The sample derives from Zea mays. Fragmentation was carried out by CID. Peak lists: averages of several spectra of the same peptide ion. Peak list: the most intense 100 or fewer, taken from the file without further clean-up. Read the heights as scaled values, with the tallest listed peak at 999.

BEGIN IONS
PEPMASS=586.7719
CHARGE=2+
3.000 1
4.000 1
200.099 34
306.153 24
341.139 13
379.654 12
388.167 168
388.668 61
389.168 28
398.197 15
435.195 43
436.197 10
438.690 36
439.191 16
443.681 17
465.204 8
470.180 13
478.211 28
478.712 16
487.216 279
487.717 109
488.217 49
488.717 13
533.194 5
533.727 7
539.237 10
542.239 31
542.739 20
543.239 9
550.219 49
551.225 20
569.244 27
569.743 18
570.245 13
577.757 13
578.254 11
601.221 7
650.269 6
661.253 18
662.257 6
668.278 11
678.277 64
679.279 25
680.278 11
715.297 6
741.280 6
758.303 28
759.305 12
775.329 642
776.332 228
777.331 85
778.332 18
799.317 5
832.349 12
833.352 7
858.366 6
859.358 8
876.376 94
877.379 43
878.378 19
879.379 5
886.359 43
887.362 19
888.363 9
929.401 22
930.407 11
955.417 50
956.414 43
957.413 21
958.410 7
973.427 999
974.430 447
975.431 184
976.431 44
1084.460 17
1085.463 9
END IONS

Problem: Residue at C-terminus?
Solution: R, arginine.

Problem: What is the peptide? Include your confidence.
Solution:
* AQPTPQDEMR - 99%

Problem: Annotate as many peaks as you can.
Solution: b2 200.099; y2 306.153; internal PQD 341.139; y6-17^2 379.654; y6^2 388.167; y6^2 isotope 388.668; y6^2 2nd isotope 389.168; b4 398.197; y3 435.195; y3 isotope 436.197; y7^2 438.690; y7^2 isotope 439.191; internal PQDE 470.180; y8^2 487.216; y8^2 isotope 487.717; y8^2 2nd isotope 488.217; y8^2 3rd isotope 488.717; y4-17 533.194; internal PTPQD 539.237; y9-18^2 542.239; y9-18^2 isotope 542.739; y9-18^2 2nd isotope 543.239; y4 550.219; y4 isotope 551.225; parent-18^2 577.757; parent-18^2 isotope 578.254; internal PQDEM 601.221; y5-17 661.253; y5-17 isotope 662.257; internal PTPQDE 668.278; y5 678.277; y5 isotope 679.279; y5 2nd isotope 680.278; y6-17 758.303; y6-17 isotope 759.305; y6 775.329; y6 isotope 776.332; y6 2nd isotope 777.331; y6 3rd isotope 778.332; y7-18 858.366; y7 876.376; y7 isotope 877.379; y7 2nd isotope 878.378; y7 3rd isotope 879.379; y8-18 955.417; y8-18 isotope 956.414; y8-18 2nd isotope 957.413; y8-18 3rd isotope 958.410; y8 973.427; y8 isotope 974.430; y8 2nd isotope 975.431; y8 3rd isotope 976.431; y9-17 1084.460; y9-17 isotope 1085.463